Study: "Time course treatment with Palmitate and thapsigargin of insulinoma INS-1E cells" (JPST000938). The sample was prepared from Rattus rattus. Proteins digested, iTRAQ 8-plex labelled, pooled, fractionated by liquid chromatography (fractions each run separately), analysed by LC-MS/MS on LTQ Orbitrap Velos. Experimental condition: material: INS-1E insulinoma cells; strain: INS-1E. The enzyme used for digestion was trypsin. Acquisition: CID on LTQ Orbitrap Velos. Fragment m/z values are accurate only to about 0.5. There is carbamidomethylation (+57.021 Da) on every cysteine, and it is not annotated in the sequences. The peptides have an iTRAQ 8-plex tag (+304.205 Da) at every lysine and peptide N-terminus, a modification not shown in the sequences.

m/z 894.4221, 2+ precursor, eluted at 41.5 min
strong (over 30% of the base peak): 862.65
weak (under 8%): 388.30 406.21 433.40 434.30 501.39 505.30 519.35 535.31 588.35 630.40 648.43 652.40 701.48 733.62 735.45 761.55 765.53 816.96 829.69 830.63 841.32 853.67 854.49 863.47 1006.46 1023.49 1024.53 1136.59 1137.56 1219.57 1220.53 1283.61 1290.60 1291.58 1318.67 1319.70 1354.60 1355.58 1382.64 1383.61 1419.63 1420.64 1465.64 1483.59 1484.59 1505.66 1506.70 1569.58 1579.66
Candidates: {"EAM[+15.9949]IQCSLEACR": 0.99}
Formula: C64[13C]7H122N21[15N]O25S3 | Error: -1.2 ppm | Share of listed intensity explained: 22% | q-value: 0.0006 | Order not shown by the fragments: Q5-C6, A10-R12
Interpreted peaks:
| m/z | ion |
|---|---|
| 406.21 | y3 |
| 535.31 | y4 |
| 648.43 | y5 |
| 735.45 | y6 |
| 1023.49 | y8 |
| 1136.59 | y9 |
| 1354.60 | y11 |
| 434.30 | b1 |
| 505.30 | b2 |
| 652.40 | b3 |
| 1024.53 | y8 M+1 |
| 1137.56 | y9 M+1 |
| 1355.58 | y11 M+1 |